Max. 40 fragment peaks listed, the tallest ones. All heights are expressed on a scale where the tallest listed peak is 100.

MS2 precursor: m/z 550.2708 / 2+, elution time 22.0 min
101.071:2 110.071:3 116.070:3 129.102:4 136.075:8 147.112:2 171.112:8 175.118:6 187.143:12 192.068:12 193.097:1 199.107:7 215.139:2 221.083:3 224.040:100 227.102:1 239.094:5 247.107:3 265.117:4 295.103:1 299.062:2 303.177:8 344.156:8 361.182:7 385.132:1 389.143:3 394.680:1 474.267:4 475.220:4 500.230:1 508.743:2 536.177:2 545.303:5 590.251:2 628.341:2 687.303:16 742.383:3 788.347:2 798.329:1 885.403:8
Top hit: TLPTPDGDQR (99%)
PTMs: none
Elemental formula: C45H74N14O18
Matched intensity: 27%
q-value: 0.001
Neutral mass: 1098.527 Da
Assigned peaks:
175.118: y1+
303.177: y2+
475.220: y4+
590.251: y5+
687.303: y6+
344.156: y6++
788.347: y7+
394.680: y7++
885.403: y8+
215.139: b2+
187.143: a2+
385.132: int(PDGD)
101.071: Q immonium

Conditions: The proteins were cleaved with trypsin. The mass spectrometer used for acquisition was Q Exactive HF.